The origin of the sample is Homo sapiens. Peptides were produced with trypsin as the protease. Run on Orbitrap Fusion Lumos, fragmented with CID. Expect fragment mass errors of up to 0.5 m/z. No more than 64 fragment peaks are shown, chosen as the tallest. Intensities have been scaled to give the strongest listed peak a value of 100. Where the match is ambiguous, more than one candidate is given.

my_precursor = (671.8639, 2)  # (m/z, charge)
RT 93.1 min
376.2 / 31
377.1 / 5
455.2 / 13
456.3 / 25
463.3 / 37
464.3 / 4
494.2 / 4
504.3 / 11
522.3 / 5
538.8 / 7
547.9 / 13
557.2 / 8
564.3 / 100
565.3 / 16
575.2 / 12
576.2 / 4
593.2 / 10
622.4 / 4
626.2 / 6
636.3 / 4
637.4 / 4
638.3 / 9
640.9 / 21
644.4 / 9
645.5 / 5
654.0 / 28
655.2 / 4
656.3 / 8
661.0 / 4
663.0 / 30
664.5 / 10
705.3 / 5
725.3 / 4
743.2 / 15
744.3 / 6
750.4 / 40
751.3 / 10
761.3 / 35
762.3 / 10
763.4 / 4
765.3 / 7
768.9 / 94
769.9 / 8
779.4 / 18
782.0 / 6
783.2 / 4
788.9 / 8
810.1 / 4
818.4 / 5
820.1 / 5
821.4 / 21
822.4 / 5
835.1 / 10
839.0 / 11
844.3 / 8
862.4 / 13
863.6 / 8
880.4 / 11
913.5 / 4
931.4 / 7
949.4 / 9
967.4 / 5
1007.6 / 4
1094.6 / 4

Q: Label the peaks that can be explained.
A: 376.2 [y1 +K(+229.16)] | 463.3 [y2 +S] | 564.3 [y3 +T] | 750.4 [y5 +SV] | 821.4 [y6 +A] | 1007.6 [y7 +W] | 1094.6 [y8 +S] | 547.9 [y8 2+] | 593.2 [b5] | 779.4 [b7 +SV] | 880.4 [b8 +T] | 967.4 [b9 +S] | 575.2 [b5-H2O] | 761.3 [b7-H2O] | 862.4 [b8-H2O] | 949.4 [b9-H2O] | 494.2 [a4] | 504.3 [b4-H2O or y7 2+] | 663.0 [precursor-H2O 2+] | 377.1 [y1 M+1] | 464.3 [y2 M+1] | 565.3 [y3 M+1] | 576.2 [b5-H2O M+1] | 751.3 [y5 M+1] | 762.3 [b7-H2O M+1] | 822.4 [y6 M+1]

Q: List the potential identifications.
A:
* TFSWASVTSK(+229.16): 0.99